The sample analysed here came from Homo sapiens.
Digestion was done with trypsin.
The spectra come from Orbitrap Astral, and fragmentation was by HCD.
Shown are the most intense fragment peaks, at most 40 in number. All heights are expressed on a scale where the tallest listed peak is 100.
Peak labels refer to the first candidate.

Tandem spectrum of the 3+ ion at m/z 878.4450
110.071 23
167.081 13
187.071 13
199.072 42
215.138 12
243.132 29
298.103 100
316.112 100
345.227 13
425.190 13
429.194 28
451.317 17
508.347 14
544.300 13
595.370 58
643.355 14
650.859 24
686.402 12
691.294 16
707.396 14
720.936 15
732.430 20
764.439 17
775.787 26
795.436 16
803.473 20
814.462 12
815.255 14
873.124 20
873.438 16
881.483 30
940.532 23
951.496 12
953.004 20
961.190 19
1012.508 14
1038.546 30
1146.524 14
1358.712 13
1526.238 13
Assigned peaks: y1 +K[TMTpro] 451.317, y2 +G 508.347, y3 +S 595.370, y4 +H 732.430, y5 +A 803.473, y6 +H 940.532, y7 2+ +F 544.300, y9 2+ +NV 650.859, y10 2+ +I 707.396, y12 2+ +TL 814.462, y16 2+ 1038.546, b2 +[Acetyl]-GS 187.071, b3 +E 316.112, b4 +L 429.194, b3-H2O 298.103, internal TL 215.138, internal EL 243.132, immonium H 110.071
Peptide call: [Acetyl]-GSELETAM[Oxidation]ETLINVFHAHSGK[TMTpro] [very high, 99%]
PTMs: acetylation on the N-terminus, oxidation on M8 and a TMTpro tag on K21; Elemental formula: C108[13C]7H182N28[15N]2O38S; Precursor error: +0.2 ppm; Explained intensity: 59%; Cleavages seen: 14 of 20; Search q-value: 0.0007